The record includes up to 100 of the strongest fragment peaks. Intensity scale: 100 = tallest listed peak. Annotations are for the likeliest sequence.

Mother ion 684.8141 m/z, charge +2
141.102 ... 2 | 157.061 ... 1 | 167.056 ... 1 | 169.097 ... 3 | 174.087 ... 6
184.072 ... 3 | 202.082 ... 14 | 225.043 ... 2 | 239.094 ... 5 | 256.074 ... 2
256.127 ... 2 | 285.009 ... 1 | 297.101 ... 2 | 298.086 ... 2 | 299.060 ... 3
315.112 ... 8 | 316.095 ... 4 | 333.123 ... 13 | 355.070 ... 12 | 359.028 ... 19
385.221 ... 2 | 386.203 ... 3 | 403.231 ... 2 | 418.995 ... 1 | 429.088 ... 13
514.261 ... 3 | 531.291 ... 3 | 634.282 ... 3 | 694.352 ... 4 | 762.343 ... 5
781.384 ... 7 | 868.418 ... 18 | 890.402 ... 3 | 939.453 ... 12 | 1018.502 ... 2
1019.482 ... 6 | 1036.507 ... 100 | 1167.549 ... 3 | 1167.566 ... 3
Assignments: 403.231 y3, 531.291 y4, 694.352 y5, 781.384 y6, 868.418 y7, 939.453 y8, 1036.507 y9, 1167.549 y10, 202.082 b2, 333.123 b3, 385.221 y3-H2O, 386.203 y3-NH3, 514.261 y4-NH3, 1018.502 y9-H2O, 1019.482 y9-NH3, 184.072 b2-H2O, 315.112 b3-H2O, 316.095 b3-NH3, 174.087 a2, 141.102 internal PA-CO, 169.097 internal PA, 256.127 internal PAS, 634.282 internal PASSYQ
Peptide call: NSMPASSYQQQK (prob. 0.99)
Modified residues: none
Mass error: -0.2 ppm
Intensity explained: 75%
Order not fixed by the main ion series: N1-S2, Q10-K12

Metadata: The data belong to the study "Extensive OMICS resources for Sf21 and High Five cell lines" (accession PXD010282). Species listed for the study: Spodoptera frugiperda and Trichoplusia ni. Enzyme used for proteolysis: trypsin. Fragments with a clear isotope pattern were recalculated as singly charged ions.